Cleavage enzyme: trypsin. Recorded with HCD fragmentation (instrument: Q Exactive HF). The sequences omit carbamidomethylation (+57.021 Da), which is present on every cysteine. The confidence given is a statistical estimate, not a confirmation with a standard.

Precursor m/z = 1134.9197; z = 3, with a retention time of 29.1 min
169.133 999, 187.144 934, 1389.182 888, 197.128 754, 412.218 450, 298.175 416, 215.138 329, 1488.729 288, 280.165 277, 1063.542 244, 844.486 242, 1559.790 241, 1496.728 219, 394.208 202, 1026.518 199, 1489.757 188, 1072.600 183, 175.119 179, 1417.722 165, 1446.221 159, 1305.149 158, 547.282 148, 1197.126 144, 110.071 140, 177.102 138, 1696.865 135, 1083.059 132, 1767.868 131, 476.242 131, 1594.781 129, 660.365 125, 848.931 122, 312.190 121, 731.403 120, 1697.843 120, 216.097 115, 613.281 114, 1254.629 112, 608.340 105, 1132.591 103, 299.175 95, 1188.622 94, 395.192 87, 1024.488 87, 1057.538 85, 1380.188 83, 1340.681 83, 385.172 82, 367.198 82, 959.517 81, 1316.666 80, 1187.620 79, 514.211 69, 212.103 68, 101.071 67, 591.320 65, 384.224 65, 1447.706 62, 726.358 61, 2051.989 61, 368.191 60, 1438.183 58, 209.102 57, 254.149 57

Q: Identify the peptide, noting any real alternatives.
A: TLPVTNPATDEVIGQVAHAATEDLDLALAATER
Assignment confidence: very high

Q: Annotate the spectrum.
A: a2 (187.14) | y27(2+) (1389.18) | b2-H2O (197.13) | int. PVTN (412.22) | int. PVT (298.18) | b2 (215.14) | y14 (1488.73) | int. PVT-H2O (280.17) | y31(3+) (1063.54) | y8 (844.49) | y15 (1559.79) | y29(2+) (1496.73) | y20(2+) (1026.52) | y10 (1072.60) | y1 (175.12) | y13 (1417.72) | y28(2+) (1446.22) | y25(2+) (1305.15) | y5 (547.28) | y23(2+) (1197.13) | imm(H) (110.07) | y16 (1696.87) | y21(2+) (1083.06) | y17 (1767.87) | y4 (476.24) | y31(2+) (1594.78) | y6 (660.37) | y16(2+) (848.93) | b3 (312.19) | y7 (731.40) | int. TN (216.10) | int. PATDEV (613.28) | y24(2+) (1254.63) | b6-H2O (608.34) | y22(2+) (1132.59) | y11 M+1 (1188.62) | y27-H2O(2+) (1380.19) | y26(2+) (1340.68) | int. PATD (385.17) | y9 (959.52) | y12 (1316.67) | y11 (1187.62) | int. PATDE (514.21) | int. NP (212.10) | imm(Q) (101.07) | int. AH (209.10)